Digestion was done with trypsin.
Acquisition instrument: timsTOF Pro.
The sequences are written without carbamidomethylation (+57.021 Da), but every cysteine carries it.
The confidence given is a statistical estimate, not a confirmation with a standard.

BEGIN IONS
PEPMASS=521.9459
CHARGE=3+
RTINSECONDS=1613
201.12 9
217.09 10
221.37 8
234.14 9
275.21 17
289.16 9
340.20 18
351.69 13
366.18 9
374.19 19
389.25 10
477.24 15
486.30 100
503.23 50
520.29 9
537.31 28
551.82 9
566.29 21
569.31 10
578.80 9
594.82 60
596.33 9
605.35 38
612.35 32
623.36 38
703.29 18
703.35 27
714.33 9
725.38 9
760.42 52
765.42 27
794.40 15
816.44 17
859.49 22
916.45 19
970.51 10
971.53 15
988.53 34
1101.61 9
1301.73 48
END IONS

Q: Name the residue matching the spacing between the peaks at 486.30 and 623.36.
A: For a gap of 137.06, the match is histidine (H), with residue mass 137.06.

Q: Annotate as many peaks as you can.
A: y2 +KK (275.21) | y3 +N (389.25) | y4 +P (486.30) | y5 +H (623.36) | y6 +H (760.42) | y7 +V (859.49) | y8 +E (988.53) | y9 +I (1101.61) | y10++ +S (594.82) | y11 +I (1301.73) | y8-H2O (970.51) | internal-PNK (340.20) | internal-EVH (366.18) | internal-VHH (374.19) | internal-EVHH (503.23)

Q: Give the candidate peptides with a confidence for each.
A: FDISIEVHHPNKK - almost certain